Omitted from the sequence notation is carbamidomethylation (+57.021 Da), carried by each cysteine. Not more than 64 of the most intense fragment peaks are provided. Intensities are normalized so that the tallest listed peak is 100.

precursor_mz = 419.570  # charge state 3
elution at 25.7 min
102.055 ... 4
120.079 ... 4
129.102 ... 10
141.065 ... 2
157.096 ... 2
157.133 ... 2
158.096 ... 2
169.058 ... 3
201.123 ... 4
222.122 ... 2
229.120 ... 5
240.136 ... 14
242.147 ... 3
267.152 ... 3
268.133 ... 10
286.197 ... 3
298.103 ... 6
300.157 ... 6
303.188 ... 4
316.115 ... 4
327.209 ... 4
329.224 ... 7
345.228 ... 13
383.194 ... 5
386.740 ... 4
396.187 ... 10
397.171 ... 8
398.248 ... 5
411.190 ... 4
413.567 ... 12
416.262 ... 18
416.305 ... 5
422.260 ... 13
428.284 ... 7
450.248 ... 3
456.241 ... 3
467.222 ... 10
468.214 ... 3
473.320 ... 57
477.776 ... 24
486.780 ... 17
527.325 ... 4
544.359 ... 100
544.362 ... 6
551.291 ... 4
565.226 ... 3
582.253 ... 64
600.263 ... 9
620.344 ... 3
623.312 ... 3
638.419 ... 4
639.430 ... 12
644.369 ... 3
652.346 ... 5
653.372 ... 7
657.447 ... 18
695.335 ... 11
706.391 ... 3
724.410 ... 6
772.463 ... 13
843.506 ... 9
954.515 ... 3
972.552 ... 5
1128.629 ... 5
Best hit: QGVEADIAGLRK
Match confidence: confident, 99%
Modified residues: none
Molecular formula: C53H93N17O18
Calculated monoisotopic mass: 1255.6884 Da
Assignments: immonium E at 102.055, y1-H2O at 129.102, GV internal at 157.096, b2-NH3 at 169.058, VE-CO internal at 201.123, VE internal at 229.120, b3-NH3 at 268.133, EAD-H2O internal at 298.103, VEA internal at 300.157, EAD internal at 316.115, y6²⁺ at 329.224, y7²⁺ at 386.740, b4-H2O at 396.187, b4-NH3 at 397.171, prec-H2O³⁺ at 413.567, y3 at 416.305, y8²⁺ at 422.260, b5-H2O at 467.222, b5-NH3 at 468.214, y4 at 473.320, y9-H2O²⁺ at 477.776, y9²⁺ at 486.780, y5-NH3 at 527.325, y5 at 544.359, b6-H2O at 582.253, b6 at 600.263, y6 at 657.447, b7-H2O at 695.335, y7 at 772.463, y8 at 843.506, y9 at 972.552, y11 at 1128.629

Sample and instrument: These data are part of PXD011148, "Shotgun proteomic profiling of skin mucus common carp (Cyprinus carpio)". Taxon: Cyprinus carpio. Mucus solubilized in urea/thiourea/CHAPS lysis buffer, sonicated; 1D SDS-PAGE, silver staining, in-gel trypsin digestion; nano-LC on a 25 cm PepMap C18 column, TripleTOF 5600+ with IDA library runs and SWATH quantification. Experimental condition: material: skin mucus; treatment: Ichthyophthirius multifiliis exposure by cohabitation; time: 9 days post-exposure; group: exposed 9 days. The protein sample was treated with trypsin for digestion. Acquisition was done on TripleTOF 5600.